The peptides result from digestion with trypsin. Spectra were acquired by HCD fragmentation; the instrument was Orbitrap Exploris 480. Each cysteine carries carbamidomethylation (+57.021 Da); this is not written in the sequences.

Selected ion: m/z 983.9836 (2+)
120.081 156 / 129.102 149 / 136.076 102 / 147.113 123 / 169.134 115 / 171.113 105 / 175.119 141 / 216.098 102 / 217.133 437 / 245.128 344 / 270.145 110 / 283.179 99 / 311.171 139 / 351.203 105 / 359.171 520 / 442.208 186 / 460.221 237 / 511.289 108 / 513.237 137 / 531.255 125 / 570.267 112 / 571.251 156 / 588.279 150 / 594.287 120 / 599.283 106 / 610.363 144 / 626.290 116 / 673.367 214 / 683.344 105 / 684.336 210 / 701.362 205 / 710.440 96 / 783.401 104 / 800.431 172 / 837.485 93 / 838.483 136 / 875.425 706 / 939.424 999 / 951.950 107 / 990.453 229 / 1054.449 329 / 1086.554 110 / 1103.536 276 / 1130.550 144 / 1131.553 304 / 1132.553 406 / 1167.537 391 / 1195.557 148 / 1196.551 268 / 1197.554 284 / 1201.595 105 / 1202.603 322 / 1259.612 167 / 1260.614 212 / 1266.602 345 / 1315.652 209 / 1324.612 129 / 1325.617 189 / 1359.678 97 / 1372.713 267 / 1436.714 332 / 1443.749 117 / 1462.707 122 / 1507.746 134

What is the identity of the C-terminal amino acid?
Lysine, written K.

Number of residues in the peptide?
Length: 18 residues.

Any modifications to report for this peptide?
Yes, report oxidation on M13.

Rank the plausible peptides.
  PFNTAGLVIDPTM(ox)NEGFK (high, 95%)

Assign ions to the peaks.
147.113: y1, 351.203: y3, 594.287: y5, 939.424: y8, 1054.449: y9, 1167.537: y10, 1266.602: y11, 1436.714: y13, 1507.746: y14, 245.128: b2, 359.171: b3, 460.221: b4, 531.255: b5, 588.279: b6, 701.362: b7, 800.431: b8, 129.102: y1-H2O, 875.425: y8-CH4SO, 990.453: y9-CH4SO, 1103.536: y10-CH4SO, 1202.603: y11-CH4SO, 1372.713: y13-CH4SO, 1443.749: y14-CH4SO, 442.208: b4-H2O, 570.267: b6-H2O, 571.251: b6-NH3, 683.344: b7-H2O, 684.336: b7-NH3, 783.401: b8-NH3, 217.133: a2, 673.367: a7, 171.113: int GL, 216.098: int NT, 120.081: imm(F)

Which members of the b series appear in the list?
b2, b3, b4, b5, b6, b7 and b8.